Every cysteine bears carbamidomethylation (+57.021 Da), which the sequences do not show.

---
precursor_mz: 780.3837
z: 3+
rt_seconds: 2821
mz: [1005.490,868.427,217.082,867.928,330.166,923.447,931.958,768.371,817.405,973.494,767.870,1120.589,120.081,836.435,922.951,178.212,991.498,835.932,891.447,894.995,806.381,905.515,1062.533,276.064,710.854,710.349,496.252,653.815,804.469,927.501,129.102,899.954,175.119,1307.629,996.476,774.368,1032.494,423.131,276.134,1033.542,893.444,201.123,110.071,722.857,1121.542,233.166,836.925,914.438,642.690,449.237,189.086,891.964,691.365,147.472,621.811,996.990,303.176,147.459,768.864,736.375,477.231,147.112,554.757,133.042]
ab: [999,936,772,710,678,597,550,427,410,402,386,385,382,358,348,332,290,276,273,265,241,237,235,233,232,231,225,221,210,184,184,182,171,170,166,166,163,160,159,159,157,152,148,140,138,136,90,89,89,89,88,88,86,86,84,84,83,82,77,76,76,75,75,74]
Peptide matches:
* TDIFQTVDLWEGKDM(ox)AAVQR (0.99)
Mods: oxidation on M15
Formula: C102H159N27O34S
Calculated mass: 2338.1263 Da
Backbone bonds with an ion: 12 of 19
Measured neutral mass: 2338.129 Da
Termini: one end was not made by the enzyme
Fragment assignments: 120.081 (imm. F); 175.119 (y1); 189.086 (a2); 201.123 (internal TV); 217.082 (b2); 276.134 (internal FQ); 303.176 (y2); 330.166 (b3); 449.237 (a4); 477.231 (b4); 496.252 (y9^2); 621.811 (y11-CH4SO^2); 653.815 (y11^2); 710.349 (y12^2); 710.854 (y12^2+i); 767.870 (y13^2); 768.371 (y13^2+i); 768.864 (y13^2+2i); 806.381 (y7); 817.405 (y14^2); 835.932 (y15-CH4SO^2); 836.435 (y15-CH4SO^2+i); 836.925 (y15-CH4SO^2+2i); 867.928 (y15^2); 868.427 (y15^2+i); 899.954 (y16-CH4SO^2); 922.951 (y16-H2O^2); 923.447 (y16-NH3^2); 927.501 (y9-CH4SO); 931.958 (y16^2); 973.494 (y9-H2O); 991.498 (y9); 996.476 (y17-H2O^2); 996.990 (y17-H2O^2+i); 1005.490 (y17^2)

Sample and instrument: The sample: run type: standard; material: synthetic tryptic peptide pool. Spectra were recorded on Orbitrap Fusion ETD using HCD fragmentation. The sample consists of synthetic peptides.